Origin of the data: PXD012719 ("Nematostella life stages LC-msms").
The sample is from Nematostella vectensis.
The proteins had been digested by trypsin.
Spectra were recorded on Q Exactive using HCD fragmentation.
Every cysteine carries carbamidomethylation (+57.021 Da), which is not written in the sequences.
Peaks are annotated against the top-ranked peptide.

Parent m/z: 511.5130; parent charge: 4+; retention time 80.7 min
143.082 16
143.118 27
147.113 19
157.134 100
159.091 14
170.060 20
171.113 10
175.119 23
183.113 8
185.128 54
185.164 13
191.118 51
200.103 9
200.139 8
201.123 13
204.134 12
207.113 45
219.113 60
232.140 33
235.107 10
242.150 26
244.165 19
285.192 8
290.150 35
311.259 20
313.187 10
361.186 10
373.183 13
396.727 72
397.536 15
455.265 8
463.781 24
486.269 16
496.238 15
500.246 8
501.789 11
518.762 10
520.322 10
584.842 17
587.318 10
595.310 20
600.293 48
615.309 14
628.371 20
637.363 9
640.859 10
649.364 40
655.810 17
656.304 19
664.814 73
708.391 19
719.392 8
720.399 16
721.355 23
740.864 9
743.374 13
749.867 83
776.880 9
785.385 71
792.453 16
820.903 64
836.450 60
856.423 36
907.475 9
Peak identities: y1 at 175.119 | y2 at 232.140 | y3 at 361.186 | y6 at 792.453 | y6++ at 396.727 | y7 at 907.475 | y8++ at 518.762 | y9++ at 600.293 | y10++ at 664.814 | y11++ at 721.355 | y12++ at 749.867 | y12+++ at 500.246 | y13++ at 785.385 | y14++ at 820.903 | y15++ at 856.423 | b2 at 185.128 | y10-H2O++ at 655.810 | y10-NH3++ at 656.304 | y12-H2O++ at 740.864 | y13-NH3++ at 776.880 | a2 at 157.134 | internal AA at 143.082 | internal GI-CO at 143.118 | internal GI at 171.113 | internal AF-CO at 191.118 | internal AAG at 200.103 | internal AF at 219.113 | internal AGI at 242.150 | internal AFA at 290.150 | internal AAGI at 313.187
ID: LAFAAAGIEYEDKRFEGR
Confidence: near certain
Formula: C92H139N25O28; Precursor mass error: +0.4 ppm; Backbone bonds with an ion: 14 of 17; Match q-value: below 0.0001; Protein match: Glutathione transferase (NEMVEDRAFT_v1g113255, A7SCI4); Location: 20-37